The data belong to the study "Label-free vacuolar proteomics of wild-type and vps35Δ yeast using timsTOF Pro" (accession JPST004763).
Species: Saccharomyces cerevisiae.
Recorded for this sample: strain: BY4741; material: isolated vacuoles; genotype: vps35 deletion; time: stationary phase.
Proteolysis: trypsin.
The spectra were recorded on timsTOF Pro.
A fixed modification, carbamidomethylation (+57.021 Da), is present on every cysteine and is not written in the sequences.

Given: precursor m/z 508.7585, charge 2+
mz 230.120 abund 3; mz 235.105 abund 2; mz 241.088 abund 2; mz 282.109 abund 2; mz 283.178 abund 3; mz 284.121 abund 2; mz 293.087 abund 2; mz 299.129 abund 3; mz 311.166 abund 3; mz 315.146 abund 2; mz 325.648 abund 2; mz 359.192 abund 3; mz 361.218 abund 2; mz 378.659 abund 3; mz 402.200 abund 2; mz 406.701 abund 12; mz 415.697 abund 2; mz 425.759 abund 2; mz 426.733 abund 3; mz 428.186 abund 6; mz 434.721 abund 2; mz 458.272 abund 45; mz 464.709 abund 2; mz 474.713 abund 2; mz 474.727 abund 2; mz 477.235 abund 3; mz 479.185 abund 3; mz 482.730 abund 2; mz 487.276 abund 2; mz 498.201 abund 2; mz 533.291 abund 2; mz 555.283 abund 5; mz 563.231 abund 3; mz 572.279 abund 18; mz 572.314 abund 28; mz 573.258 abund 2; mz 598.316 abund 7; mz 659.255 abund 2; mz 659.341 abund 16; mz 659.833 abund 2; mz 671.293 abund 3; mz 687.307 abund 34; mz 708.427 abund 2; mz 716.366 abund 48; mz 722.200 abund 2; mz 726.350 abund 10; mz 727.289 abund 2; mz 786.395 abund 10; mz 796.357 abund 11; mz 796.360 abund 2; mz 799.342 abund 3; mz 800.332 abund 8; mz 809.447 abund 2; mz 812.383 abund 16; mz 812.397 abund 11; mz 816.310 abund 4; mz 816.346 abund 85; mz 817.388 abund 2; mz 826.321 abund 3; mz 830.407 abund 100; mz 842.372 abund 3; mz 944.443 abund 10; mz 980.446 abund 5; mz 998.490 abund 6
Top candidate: SVNGSNPSVR, probability 0.99
Modifications: none
Calculated mass: 1015.5047 Da
Mass error: -2.2 ppm
Matched intensity: 45%
Bonds covered: 6 of 9
Protein: Autophagy-related protein 21 (ATG21, Q02887)
Protein positions: 223-232
Fragment assignments:
| m/z | ion |
|---|---|
| 284.121 | b(3)-NH3 |
| 361.218 | y(3) |
| 406.701 | y(8)-H2O^2 |
| 458.272 | y(4) |
| 555.283 | y(5)-NH3 |
| 572.314 | y(5) |
| 659.341 | y(6) |
| 716.366 | y(7) |
| 812.397 | y(8)-H2O |
| 830.407 | y(8) |
Likely co-fragmented peptide: AKEDYYAR (2+), giving y(4) 572.279, y(5) 687.307, y(6) 816.346, y(7) 944.443